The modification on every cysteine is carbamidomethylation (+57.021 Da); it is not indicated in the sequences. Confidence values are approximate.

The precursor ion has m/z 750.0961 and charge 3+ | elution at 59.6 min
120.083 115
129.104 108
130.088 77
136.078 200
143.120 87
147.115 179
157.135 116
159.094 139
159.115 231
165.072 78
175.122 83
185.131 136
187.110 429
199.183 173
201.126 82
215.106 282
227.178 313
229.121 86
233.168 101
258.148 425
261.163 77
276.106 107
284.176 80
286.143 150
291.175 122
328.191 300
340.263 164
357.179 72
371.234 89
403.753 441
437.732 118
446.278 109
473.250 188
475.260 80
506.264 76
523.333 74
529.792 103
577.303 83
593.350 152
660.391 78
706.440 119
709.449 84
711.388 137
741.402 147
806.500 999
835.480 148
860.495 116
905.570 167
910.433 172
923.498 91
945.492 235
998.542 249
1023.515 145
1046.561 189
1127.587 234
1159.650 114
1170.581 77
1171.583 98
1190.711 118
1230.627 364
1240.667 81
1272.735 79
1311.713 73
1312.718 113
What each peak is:
129.104: y1-H2O
130.088: y1-NH3
136.078: Imm-Y
147.115: y1
284.176: y2
286.143: internal IGD
328.191: internal DIV
357.179: internal AIGD
403.753: y8++
437.732: b7++
473.250: b8++
523.333: internal PGLALA
529.792: b9++
709.449: y7
711.388: b6
806.500: y8
905.570: y9
945.492: b8
1190.711: y12
1230.627: b11
Top hit: [+43.0058]-TNKPNIYAIGDIVPGLALAHK (confidence 0.55)

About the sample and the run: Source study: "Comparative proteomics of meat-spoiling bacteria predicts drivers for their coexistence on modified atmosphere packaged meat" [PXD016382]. Sample conditions: material: bacterial cells; medium: meat simulation medium; time: exponential growth phase. Protease: trypsin. Note that the data were acquired on Q Exactive HF-X with HCD fragmentation.